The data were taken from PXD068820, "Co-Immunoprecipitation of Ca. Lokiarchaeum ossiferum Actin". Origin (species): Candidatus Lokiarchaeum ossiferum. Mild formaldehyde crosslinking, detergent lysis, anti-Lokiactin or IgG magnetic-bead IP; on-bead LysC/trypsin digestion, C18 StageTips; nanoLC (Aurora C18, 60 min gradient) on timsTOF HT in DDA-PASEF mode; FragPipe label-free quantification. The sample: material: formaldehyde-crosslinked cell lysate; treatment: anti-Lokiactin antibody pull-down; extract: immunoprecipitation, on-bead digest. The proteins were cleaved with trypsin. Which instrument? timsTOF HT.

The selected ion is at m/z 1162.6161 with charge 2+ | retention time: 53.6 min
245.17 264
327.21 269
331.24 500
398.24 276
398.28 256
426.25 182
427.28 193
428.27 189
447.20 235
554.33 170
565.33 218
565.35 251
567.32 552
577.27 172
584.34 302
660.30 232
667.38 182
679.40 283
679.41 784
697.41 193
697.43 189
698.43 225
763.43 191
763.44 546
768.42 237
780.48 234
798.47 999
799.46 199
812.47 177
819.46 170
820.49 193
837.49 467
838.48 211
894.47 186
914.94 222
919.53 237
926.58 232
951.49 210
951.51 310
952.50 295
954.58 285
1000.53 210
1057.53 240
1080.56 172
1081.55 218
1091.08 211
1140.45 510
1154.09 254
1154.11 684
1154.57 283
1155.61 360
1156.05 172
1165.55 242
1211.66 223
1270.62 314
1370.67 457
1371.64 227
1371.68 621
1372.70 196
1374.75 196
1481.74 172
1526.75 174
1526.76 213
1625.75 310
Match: IVNVASITGVTGNFGQSNYAIAK
Match confidence: probable
Modified residues: none; Chemical formula: C103H166N28O33; Precursor mass error: +0.2 ppm; Intensity explained: 39%; Protein: L-rhamnose 1-dehydrogenase (NADP(+)) (NEF87_001312, A0ABY6HQ62); Residues whose order the peaks leave open: I1-N3, V4-S6, G9-V10, T11-F14, Q16-A20, I21-K23
Peak annotations: 331.24 (y3), 894.47 (y8), 951.49 (y9), 1370.67 (y13), 1526.76 (y15), 327.21 (b3), 584.34 (b6), 697.43 (b7), 798.47 (b8), 954.58 (b10), 1080.56 (y10-18), 1081.55 (y10-17), 567.32 (b6-17), 679.41 (b7-18), 837.49 (b9-18), 1154.11 (p-17^2), 1371.68 (y13+i)